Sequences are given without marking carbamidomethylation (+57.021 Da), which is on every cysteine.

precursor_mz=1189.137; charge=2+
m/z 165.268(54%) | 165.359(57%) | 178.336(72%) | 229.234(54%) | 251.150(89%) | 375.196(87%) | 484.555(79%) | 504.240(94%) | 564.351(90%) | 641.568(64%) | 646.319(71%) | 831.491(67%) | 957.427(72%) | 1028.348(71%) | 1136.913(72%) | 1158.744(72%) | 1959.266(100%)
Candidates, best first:
1. HLSIILEKDQLIQEAAAENNK (90%)
Formula: C103H173N29O35
Calculated monoisotopic mass: 2376.2649 Da
Intensity explained: 40%
Cleavages seen: 5 of 20
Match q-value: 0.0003
Protein: Golgin subfamily B member 1 (GOLGB1, Q14789)
Location: 2487-2507
Measured neutral mass: 2376.259 Da
Residues whose order the peaks leave open: H1-L2, S3-I5, L6-A15, N19-K21
Peak identities:
- b_2, 251.150
- y_3, 375.196
- y_4, 504.240
- b_5, 564.351
- y_6, 646.319
- y_9-17, 957.427

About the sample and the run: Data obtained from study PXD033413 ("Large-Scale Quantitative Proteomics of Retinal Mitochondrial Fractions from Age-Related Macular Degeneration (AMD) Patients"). Material from Homo sapiens was analysed. Sample details: material: retinal pigment epithelium, organelle-enriched fraction; clinical group: early AMD (Minnesota Grading System stage 2). The enzyme used for digestion was trypsin. Mass spectrometer used: Orbitrap Fusion Lumos.